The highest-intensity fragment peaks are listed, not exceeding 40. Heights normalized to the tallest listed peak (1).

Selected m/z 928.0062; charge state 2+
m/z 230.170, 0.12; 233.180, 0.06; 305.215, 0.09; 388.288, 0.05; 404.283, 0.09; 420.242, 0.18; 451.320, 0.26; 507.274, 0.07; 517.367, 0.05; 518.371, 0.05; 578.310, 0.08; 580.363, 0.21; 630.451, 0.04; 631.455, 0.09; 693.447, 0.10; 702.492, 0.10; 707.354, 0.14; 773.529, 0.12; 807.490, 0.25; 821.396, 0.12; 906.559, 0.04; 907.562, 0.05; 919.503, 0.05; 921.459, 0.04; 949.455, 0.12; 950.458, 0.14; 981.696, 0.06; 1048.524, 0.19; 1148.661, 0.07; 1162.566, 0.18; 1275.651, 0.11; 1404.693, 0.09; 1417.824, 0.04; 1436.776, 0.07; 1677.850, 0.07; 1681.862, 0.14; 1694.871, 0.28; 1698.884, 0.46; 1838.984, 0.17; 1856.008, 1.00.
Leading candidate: [TMTpro]-DSAENQVNIEK[TMTpro] - very high
Formula: C66[13C]14H133N17[15N]4O28
Error: -0.1 ppm
Cleavages seen: 10 of 10
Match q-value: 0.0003
Source protein: Transforming acidic coiled-coil-containing protein 2 isoform X1 (TACC2, A0A9F5MS03)
Protein positions: 1653-1663
Observed mass: 1853.998 Da
Peak identities:
305.215  whole tag
420.242  b1
451.320  y1
507.274  b2
578.310  b3
580.363  y2
693.447  y3
707.354  b4
807.490  y4
821.396  b5
906.559  y5
921.459  a6
949.455  b6
1048.524  b7
1148.661  y7
1162.566  b8
1275.651  b9
1404.693  b10

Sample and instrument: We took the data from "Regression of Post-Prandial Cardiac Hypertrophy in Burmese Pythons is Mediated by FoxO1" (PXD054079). The biological material was derived from Python bivittatus. Recorded for this sample: material: heart ventricle tissue; mixed: pooled feeding timepoints (TMT multiplex). Digestion: trypsin. For these measurements the instrument was Q Exactive HF-X. Multiply charged fragments may be listed at their singly charged m/z, since the data were charge-deconvoluted.